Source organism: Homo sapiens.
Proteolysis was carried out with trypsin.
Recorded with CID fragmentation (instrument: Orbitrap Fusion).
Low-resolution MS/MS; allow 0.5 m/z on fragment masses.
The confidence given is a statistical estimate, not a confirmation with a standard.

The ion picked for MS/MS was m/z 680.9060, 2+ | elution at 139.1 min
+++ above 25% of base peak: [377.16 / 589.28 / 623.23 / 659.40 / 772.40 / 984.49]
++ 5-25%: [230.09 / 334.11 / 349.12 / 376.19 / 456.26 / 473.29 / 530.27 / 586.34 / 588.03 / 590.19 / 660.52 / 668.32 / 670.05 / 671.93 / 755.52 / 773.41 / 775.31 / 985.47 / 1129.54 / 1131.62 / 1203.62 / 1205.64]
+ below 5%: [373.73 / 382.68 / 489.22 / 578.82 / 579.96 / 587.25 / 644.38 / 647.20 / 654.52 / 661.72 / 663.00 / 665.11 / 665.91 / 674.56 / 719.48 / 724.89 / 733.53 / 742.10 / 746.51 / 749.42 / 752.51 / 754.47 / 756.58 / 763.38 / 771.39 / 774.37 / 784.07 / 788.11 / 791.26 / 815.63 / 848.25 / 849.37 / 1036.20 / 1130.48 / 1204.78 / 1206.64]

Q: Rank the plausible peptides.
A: (+229.16)-FPDWPIK(+229.16)
Estimated confidence: good
Competing matches: none

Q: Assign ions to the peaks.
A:
b3	589.28
y4	772.40
y6	984.49
b1	377.16
y3	586.34
y1	376.19
b4	775.31
a1	349.12
prec-H2O++	671.93
b6	985.47
y4 13C	773.41
b3 13C	590.19
b2-H2O	456.26
y3 13C	587.25
y2	489.22